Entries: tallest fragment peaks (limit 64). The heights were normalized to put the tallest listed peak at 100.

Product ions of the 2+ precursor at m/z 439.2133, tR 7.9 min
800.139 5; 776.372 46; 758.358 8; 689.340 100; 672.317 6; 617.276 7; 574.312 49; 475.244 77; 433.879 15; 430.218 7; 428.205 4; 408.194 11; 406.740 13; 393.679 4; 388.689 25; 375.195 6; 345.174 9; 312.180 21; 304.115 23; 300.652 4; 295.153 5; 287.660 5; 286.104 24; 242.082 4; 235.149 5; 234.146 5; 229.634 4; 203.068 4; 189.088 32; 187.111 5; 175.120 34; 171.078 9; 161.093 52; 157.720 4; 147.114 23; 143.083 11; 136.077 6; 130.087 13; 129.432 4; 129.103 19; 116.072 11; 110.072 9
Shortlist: {"TSDVYHR": "very high, 99%"}
Modifications: none
Calculated mass: 876.4090 Da
From protein: Type 1 glutamine amidotransferase (C3Y92_17750, A0A4P6I4Q5)
Location: 105-111
Observed mass: 876.412 Da
Residues the ladder does not order: none
Fragment ions:
800.139 5 <?>; 776.372 46 <y6>; 758.358 8 <y6-H2O>; 689.340 100 <y5>; 672.317 6 <y5-NH3>; 617.276 7 <?>; 574.312 49 <y4>; 475.244 77 <y3>; 433.879 15 <?>; 430.218 7 <?>; 428.205 4 <?>; 408.194 11 <?>; 406.740 13 <?>; 393.679 4 <?>; 388.689 25 <y6++>; 375.195 6 <?>; 345.174 9 <y5++>; 312.180 21 <y2>; 304.115 23 <b3>; 300.652 4 <?>; 295.153 5 <y2-NH3>; 287.660 5 <y4++>; 286.104 24 <b3-H2O>; 242.082 4 <?>; 235.149 5 <?>; 234.146 5 <?>; 229.634 4 <?>; 203.068 4 <int SD>; 189.088 32 <b2>; 187.111 5 <?>; 175.120 34 <y1>; 171.078 9 <b2-H2O>; 161.093 52 <a2>; 157.720 4 <?>; 147.114 23 <?>; 143.083 11 <?>; 136.077 6 <immonium Y>; 130.087 13 <?>; 129.432 4 <?>; 129.103 19 <?>; 116.072 11 <?>; 110.072 9 <immonium H>

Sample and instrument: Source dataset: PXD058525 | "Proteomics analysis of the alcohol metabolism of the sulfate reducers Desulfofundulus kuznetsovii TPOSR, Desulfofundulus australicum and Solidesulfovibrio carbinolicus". Experimental condition: material: cells; genotype: wild type; treatment: electron donor: methanol; dose: 20 mM; medium: sulfate basal medium with cobalt and vitamin B12; time: mid-exponential phase. The digesting enzyme was trypsin. Mass spectrometer: Orbitrap Exploris 480. Fragmentation method: HCD.